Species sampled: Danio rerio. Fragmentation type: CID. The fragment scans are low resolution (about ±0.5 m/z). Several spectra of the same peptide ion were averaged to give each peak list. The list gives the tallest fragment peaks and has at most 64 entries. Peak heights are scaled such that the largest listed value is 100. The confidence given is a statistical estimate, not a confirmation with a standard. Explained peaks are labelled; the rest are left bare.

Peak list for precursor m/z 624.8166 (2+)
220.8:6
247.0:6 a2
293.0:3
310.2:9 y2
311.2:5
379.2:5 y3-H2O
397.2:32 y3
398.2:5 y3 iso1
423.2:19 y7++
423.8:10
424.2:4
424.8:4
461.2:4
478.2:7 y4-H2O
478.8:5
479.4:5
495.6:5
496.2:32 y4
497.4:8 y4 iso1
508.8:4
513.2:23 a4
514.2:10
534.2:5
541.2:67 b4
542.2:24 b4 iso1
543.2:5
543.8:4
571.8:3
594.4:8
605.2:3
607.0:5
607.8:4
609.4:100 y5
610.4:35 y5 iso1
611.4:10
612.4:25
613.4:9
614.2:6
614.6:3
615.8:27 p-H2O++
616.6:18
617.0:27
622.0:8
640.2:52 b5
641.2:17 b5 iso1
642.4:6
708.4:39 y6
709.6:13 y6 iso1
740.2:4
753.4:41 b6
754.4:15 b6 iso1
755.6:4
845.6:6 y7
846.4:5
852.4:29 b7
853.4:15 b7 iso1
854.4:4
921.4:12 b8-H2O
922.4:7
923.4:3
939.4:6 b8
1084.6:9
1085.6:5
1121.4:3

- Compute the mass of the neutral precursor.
  Evaluating 2 × (m/z − 1.00728) gives 1247.619 Da.

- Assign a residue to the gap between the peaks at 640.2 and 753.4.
  The residue mass of leucine or isoleucine (L/I) is 113.1, which matches the gap of 113.2.

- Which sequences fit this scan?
  Q(-17.03)YEHVIVSYK (firm)

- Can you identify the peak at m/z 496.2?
  That peak, m/z 496.2, is y4: the last 4 residues (VSYK), charge 1+.